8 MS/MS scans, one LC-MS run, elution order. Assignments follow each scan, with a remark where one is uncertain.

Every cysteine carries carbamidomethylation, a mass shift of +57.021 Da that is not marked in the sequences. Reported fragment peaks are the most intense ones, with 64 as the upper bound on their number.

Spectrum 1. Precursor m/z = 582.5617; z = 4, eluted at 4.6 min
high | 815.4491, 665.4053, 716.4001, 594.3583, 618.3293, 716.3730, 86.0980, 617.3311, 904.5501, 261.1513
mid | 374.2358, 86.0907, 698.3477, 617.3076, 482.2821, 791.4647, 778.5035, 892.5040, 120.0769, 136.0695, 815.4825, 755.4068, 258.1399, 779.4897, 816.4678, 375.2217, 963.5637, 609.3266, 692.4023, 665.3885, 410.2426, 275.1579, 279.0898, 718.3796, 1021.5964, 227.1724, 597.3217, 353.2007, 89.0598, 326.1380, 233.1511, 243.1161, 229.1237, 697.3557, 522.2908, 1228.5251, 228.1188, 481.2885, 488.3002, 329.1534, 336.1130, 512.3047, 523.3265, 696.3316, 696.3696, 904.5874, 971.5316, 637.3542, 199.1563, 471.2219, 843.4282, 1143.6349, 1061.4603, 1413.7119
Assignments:
y3 +VEK	375.2217
y5 +NE	618.3293
y7 +VV	816.4678
y14^2	718.3796
b5	481.2885
b6 +I	594.3583
b7 +A	665.4053
b8 +I	778.5035
b9 +N	892.5040
b10 +A	963.5637
y2-H2O	258.1399
internal-NAG	243.1161
internal-DGGV	329.1534
internal-PLAQ	410.2426
internal-PLAQI	523.3265
immonium L/I	86.0980
Peptide call: APLAQIAINAGYDGGVVVNEVEK [0.60]; or APLAQIAINAGYDGGVVVNEVQK as its M+1 isotope [0.30]

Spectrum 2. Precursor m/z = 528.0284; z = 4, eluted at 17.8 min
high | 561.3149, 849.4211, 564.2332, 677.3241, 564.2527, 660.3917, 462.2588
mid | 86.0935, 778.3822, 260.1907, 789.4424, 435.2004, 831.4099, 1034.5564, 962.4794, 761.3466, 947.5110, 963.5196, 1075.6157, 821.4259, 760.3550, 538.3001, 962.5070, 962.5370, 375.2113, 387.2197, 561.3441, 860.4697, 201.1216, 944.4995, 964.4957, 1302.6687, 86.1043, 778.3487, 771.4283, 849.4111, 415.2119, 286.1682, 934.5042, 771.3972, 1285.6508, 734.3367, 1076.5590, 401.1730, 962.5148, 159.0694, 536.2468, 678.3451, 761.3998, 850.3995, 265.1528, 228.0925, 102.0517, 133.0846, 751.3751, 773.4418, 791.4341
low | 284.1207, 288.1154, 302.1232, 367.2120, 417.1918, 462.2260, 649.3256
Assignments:
y2 +IK	260.1907
y3 +D	375.2113
y4 +S	462.2588
y5 +V	561.3149
y6 +V	660.3917
y7 +E	789.4424
y8 +A	860.4697
y9 +S	947.5110
y10 +S	1034.5564
y15^2	773.4418
b3 +RYD	435.2004
b4 +E	564.2332
b5 +L	677.3241
b6 +T	778.3822
b7 +A	849.4111
b8 +L	962.5070
b9 +L	1075.6157
b9^2	538.3001
y7-H2O	771.4283
b3-H2O	417.1918
b6-H2O	760.3550
b6-NH3	761.3466
b7-H2O	831.4099
b8-H2O	944.4995
b12-H2O	1302.6687
a4	536.2468
a5	649.3256
a7	821.4259
a8	934.5042
internal-LS	201.1216
internal-SAE	288.1154
immonium L/I	86.0935
b8+i	963.5196
Peptide call: RYDELTALLSSAEVVSDIK [0.99]
PTMs: none
Species: Helicobacter pylori

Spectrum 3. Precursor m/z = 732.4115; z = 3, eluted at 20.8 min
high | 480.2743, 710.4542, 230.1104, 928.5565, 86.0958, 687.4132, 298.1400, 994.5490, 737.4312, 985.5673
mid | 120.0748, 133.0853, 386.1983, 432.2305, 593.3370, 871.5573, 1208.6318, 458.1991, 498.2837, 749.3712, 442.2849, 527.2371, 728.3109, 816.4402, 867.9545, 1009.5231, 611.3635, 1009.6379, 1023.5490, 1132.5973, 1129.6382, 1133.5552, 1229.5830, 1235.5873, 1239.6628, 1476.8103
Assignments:
y4	432.2305
y7 +AIA	687.4132
y9 +AL	871.5573
y10 +G	928.5565
y11 +G	985.5673
y13 +GS	1129.6382
b5	498.2837
b7 +VI	710.4542
b10 +IGE	1009.6379
b5-H2O	480.2743
immonium L/I	86.0958
Peptide call: VPTISVIIGEGGSGGALAIAVADK [0.90]
PTMs: none
Species: Helicobacter pylori

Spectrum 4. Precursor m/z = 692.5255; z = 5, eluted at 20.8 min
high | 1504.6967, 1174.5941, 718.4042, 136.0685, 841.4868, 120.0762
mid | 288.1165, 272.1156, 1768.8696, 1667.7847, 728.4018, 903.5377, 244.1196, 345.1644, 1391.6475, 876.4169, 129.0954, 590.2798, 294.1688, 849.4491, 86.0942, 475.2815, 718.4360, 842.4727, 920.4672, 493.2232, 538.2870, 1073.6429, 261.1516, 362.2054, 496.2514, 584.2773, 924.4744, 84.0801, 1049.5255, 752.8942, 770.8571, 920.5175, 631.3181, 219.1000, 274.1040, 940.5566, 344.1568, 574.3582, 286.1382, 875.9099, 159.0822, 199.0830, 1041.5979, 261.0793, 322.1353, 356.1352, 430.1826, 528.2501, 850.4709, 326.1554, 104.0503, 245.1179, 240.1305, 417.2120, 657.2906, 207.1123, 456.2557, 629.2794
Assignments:
y2 +NK	261.1516
y3 +T	362.2054
y4 +L	475.2815
y5 +V	574.3582
y7 +GS	718.4042
y8 +M	849.4491
y9 +A	920.4672
y10 +E	1049.5255
b4	528.2501
b9^2	584.2773
y2-NH3	244.1196
y3-NH3	345.1644
y11-NH3^2	590.2798
b10-CH4SO	1174.5941
b13-CH4SO	1504.6967
b14-CH4SO	1667.7847
internal-ASE	288.1165
immonium K-NH3	84.0801
immonium L/I	86.0942
immonium M	104.0503
Peptide call: RQNEHLEM(+15.99)IASENYTFPSVM(+15.99)EAMGSVLTNK [0.90]
PTMs: oxidation on M8 and oxidation on M20
Species: Helicobacter pylori

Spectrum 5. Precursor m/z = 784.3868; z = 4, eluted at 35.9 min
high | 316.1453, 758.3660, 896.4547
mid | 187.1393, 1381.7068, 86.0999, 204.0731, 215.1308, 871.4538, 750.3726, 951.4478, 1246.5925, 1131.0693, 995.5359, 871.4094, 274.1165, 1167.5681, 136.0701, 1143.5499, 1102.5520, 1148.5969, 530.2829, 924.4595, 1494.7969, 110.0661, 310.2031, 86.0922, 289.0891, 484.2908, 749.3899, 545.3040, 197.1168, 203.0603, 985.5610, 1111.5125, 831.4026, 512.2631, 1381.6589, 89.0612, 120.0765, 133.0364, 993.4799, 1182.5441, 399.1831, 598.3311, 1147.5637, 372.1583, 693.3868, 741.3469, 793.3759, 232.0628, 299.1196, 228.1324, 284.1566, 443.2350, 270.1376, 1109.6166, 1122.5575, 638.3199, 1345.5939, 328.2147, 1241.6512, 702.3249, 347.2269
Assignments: none made
Peptide call: unidentified
Part of the spectrum fits: GVAANLEEDSVGVIVFGFGNNIK (3+), giving b3 228.1324, y5 545.3040, y7 749.3899, y8 896.4547, y9 995.5359

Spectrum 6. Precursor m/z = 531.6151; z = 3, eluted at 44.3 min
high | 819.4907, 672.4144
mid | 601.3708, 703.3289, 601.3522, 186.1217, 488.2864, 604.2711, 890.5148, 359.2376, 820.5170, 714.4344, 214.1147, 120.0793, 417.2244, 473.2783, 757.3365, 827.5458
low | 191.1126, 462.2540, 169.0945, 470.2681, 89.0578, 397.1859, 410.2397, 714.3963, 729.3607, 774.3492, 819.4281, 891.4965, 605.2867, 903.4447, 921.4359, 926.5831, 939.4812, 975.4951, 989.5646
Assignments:
y3 +IAR	359.2376
y4 +E	488.2864
y5 +L	601.3708
y6 +A	672.4144
y7 +F	819.4907
y7^2	410.2397
y8 +A	890.5148
y9 +V	989.5646
b2 +NV	214.1147
b5 +FEN	604.2711
b6 +V	703.3289
b7 +A	774.3492
b8 +F	921.4359
y4-H2O	470.2681
b7-NH3	757.3365
b8-H2O	903.4447
b9-NH3	975.4951
a2	186.1217
immonium F	120.0793
Peptide call: NVFENVAFALEIAR [0.99]
PTMs: none
Species: Helicobacter pylori

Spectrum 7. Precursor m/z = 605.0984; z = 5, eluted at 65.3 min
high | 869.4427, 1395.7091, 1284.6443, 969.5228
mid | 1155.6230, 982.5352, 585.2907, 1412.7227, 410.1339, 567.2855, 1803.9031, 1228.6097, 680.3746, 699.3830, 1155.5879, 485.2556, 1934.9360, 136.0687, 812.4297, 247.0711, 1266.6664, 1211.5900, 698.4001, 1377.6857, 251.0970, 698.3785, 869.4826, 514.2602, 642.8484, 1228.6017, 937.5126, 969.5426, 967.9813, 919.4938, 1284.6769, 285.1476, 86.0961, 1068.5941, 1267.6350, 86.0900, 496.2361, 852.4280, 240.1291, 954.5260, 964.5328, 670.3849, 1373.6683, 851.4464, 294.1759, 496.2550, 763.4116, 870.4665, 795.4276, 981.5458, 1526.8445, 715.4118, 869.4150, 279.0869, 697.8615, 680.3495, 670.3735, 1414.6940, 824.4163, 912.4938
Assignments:
y10	1211.5900
y14^2	869.4427
y25^3	969.5228
b9	969.5426
b9^2	485.2556
b10 +V	1068.5941
b11 +S	1155.6230
b12 +E	1284.6769
b12^2	642.8484
b13^2 +I	699.3830
b14 +E	1526.8445
b12-H2O	1266.6664
b12-NH3	1267.6350
immonium L/I	86.0961
Peptide call: DKANDLKALVSEIEM(+15.99)HNQELLQTHTK [0.30]

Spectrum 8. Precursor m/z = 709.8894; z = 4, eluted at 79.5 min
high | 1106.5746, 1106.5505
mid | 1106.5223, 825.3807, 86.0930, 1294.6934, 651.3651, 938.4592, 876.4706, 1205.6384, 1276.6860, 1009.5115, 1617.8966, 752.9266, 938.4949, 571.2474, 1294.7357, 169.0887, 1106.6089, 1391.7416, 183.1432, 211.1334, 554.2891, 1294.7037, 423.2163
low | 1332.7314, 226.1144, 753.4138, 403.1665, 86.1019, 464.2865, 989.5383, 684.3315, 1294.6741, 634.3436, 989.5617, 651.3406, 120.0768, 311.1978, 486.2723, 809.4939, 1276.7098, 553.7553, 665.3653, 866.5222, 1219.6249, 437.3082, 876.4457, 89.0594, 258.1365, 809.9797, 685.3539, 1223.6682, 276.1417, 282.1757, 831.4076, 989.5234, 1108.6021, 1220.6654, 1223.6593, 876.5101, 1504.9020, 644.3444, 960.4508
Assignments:
y3 +FEK	423.2163
y5 +EL	665.3653
y6 +C	825.3807
y7 +L	938.4592
y8 +A	1009.5115
y9 +P	1106.5505
y10 +L	1219.6249
y11 +L	1332.7314
b6	651.3651
b9 +PAG	876.4706
b10 +I	989.5617
b12 +FS	1223.6593
b13 +A	1294.6934
b14 +P	1391.7416
b15^2 +I	752.9266
b16 +L	1617.8966
y2-H2O	258.1365
b6-NH3	634.3436
b10-H2O^2	486.2723
b12-H2O	1205.6384
b13-H2O	1276.6860
internal-LCE	403.1665
internal-PILL	437.3082
internal-PALCE	571.2474
internal-PALCEL	684.3315
Peptide call: KHSANIPAGIFSAPILLPALCELFEK [0.99]
PTMs: only the fixed ones
Species: Helicobacter pylori

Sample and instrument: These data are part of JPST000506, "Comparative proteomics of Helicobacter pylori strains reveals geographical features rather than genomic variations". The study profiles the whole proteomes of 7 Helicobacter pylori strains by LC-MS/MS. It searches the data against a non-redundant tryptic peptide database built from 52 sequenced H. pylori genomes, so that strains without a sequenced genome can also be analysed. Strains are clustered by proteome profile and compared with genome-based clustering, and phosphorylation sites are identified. Enzymatic digestion was performed using trypsin.